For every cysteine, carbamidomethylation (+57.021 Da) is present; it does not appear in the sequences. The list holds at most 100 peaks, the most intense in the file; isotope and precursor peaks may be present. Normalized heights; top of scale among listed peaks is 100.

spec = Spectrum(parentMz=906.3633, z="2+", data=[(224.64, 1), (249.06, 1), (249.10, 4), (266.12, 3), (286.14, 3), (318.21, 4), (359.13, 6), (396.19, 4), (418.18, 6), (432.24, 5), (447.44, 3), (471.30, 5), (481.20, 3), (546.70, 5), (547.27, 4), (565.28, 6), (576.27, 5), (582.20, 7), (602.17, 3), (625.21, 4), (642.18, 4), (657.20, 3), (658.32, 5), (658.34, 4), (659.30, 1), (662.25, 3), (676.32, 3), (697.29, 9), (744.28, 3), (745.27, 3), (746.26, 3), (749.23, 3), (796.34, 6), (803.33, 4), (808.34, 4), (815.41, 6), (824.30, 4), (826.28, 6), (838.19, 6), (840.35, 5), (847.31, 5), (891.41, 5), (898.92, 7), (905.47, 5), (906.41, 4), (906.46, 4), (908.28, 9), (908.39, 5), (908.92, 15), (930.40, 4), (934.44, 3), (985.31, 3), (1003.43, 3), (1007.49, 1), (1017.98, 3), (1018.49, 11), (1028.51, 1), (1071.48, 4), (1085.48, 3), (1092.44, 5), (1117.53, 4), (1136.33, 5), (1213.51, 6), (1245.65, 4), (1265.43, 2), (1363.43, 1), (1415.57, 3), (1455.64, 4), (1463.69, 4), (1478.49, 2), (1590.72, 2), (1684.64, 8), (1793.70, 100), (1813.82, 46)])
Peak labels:
* 432.24 = y4
* 547.27 = y5 +D
* 676.32 = y6 +E
* 1213.51 = y10
* 1415.57 = y12 +SD
* 266.12 = b2 +QH
* 658.32 = y6-H2O
* 659.30 = y6-NH3
* 249.10 = b2-NH3
* 582.20 = b5-NH3
* 744.28 = b6-H2O
* 745.27 = b6-NH3
* 1478.49 = b12-NH3
* 824.30 = b14-H2O++
Possible sequences:
  QHMSDYCDVEDDAVK - high, 90%
PTMs: only the fixed ones; Precursor mass error: -1.0 ppm; Protein match: Thioredoxin domain-containing protein 3 (Nme8, Q715T0); Organism: Mus musculus; Measured neutral mass: 1810.712 Da

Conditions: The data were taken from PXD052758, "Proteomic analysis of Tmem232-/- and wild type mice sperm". The sample comes from Mus musculus. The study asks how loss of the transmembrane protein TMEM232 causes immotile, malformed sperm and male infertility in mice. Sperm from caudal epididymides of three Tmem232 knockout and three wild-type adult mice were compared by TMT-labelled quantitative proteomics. Conditions of this sample: material: sperm from caudal epididymis; time: 8 weeks old; multiplexed genotypes: Tmem232 knockout and wild type. The sample was digested using trypsin. Instrument | timsTOF Pro. These are deconvoluted peaks, so an ion of higher charge, the precursor included, can appear at its 1+ m/z.